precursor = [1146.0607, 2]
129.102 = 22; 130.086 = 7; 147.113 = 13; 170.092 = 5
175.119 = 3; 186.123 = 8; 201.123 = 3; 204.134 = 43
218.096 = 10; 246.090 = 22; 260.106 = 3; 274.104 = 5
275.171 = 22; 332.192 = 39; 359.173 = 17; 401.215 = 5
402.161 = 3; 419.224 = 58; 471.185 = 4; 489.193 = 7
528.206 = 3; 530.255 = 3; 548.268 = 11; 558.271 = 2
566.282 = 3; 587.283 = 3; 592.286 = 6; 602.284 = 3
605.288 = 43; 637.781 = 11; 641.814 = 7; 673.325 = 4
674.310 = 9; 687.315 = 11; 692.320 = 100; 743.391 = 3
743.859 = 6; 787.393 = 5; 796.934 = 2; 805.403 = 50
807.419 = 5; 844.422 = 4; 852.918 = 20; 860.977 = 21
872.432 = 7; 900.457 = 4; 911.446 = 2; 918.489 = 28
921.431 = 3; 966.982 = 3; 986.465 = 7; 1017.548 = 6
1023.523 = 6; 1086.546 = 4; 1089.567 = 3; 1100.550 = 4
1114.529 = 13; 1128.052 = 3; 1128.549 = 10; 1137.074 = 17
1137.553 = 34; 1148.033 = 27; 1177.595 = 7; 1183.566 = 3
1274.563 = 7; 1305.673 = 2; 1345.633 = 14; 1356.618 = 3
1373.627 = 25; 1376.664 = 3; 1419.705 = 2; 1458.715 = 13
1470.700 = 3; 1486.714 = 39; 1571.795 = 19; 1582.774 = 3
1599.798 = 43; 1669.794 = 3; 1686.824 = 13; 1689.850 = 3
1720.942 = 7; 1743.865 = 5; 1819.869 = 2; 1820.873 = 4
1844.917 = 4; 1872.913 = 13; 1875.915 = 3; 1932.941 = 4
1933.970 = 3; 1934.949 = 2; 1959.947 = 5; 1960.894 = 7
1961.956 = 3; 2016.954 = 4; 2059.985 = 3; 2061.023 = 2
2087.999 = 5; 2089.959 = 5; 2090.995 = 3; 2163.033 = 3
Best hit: NMIIDRENQC(cam)VIISGESGAGK (prob. 0.99)
Chemical formula: C93H159N29O34S2
Backbone bonds with an ion: 19 of 20
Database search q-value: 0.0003
From protein: Unconventional myosin-Ie (Myo1e, E9Q634)
Residues: 98-118
Organism: Mus musculus
Observed mass: 2290.107 Da
Residues the ladder does not order: N1-M2
Annotated peaks: 692.32 (y8) | 419.22 (y5) | 805.40 (y9) | 204.13 (y2) | 605.29 (y7) | 1599.80 (b13) | 332.19 (y4) | 1486.71 (b12) | 1137.55 (prec-NH3²⁺) | 918.49 (y10) | 1373.63 (b11) | 246.09 (b2) | 275.17 (y3) | 129.10 (y1-H2O) | 852.92 (y16²⁺) | 1571.80 (a13) | 359.17 (b3) | 1345.63 (a11) | 1458.72 (a12) | 1872.91 (b16) | 1686.82 (b14) | 147.11 (y1) | 1114.53 (b9) | 687.32 (b11²⁺) | 548.27 (y6) | 637.78 (b10²⁺) | 218.10 (a2) | 674.31 (y8-H2O) | 186.12 (y2-H2O) | 986.47 (b8) | 1274.56 (b10) | 872.43 (b7) | 130.09 (y1-NH3) | 1177.60 (y12) | 1017.55 (y11) | 1023.52 (y19²⁺) | 743.86 (b12²⁺) | 274.10 (int(SGE)) | 401.22 (y5-H2O) | 1959.95 (b17) | 787.39 (y9-H2O) | 2088.00 (b19) | 1743.87 (b15) | 2016.95 (b18) | 1932.94 (y18) | 743.39 (b6) | 1356.62 (b11-NH3) | 1582.77 (b13-NH3) | 2059.99 (a19) | 966.98 (y18²⁺) | 587.28 (b5) | 201.12 (int(IS)) | 1669.79 (b14-NH3) | 530.26 (y6-H2O) | 260.11 (int(C(cam)V)) | 1819.87 (y17) | 1419.71 (y14)

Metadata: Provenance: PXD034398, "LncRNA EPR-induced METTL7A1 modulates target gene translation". The biological source of the sample is Mus musculus. Enzymatic digestion was performed using trypsin. The mass spectrometer used for acquisition was Q Exactive.